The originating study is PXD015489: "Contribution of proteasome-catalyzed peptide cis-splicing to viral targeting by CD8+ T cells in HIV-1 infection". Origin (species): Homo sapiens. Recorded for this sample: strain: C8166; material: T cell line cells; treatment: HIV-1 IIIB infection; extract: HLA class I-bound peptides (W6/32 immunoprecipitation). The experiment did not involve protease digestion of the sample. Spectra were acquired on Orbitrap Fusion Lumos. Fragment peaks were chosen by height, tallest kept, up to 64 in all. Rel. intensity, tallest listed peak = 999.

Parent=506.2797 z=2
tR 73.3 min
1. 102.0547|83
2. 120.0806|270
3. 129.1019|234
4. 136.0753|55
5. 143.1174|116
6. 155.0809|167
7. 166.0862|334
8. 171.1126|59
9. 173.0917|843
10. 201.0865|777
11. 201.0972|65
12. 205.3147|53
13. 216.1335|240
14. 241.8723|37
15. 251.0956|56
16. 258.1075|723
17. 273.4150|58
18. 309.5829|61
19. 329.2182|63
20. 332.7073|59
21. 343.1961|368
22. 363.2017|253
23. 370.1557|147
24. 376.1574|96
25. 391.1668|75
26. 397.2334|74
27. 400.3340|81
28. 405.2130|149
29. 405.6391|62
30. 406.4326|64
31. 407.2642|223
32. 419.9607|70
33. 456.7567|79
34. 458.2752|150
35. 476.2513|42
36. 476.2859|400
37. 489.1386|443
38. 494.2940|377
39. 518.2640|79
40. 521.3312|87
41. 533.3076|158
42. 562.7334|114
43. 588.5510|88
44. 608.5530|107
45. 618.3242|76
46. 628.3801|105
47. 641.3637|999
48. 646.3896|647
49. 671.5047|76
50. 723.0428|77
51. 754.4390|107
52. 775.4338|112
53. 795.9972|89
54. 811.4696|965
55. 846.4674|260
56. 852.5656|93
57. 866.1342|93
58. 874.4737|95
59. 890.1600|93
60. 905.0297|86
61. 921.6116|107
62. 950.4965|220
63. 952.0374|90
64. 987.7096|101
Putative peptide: AEGLFSKLF (firm, 99%)
Modifications: none; Molecular formula: C49H74N10O13; Backbone bonds with an ion: 6 of 8; Organism: Homo sapiens; Neutral mass: 1010.545 Da; Residues the ladder does not order: A1-E2, K7-L8
Peak annotations: 166.0862 -> y1, 407.2642 -> y3, 494.2940 -> y4, 641.3637 -> y5, 754.4390 -> y6, 811.4696 -> y7, 201.0865 -> b2, 258.1075 -> b3, 518.2640 -> b5, 846.4674 -> b8, 476.2859 -> y4-H2O, 397.2334 -> y7-H2O 2+, 173.0917 -> a2, 143.1174 -> GL-CO internal, 171.1126 -> GL internal, 216.1335 -> SK internal, 329.2182 -> SKL internal, 363.2017 -> FSK internal, 405.2130 -> GLFS internal, 102.0547 -> immonium E, 120.0806 -> immonium F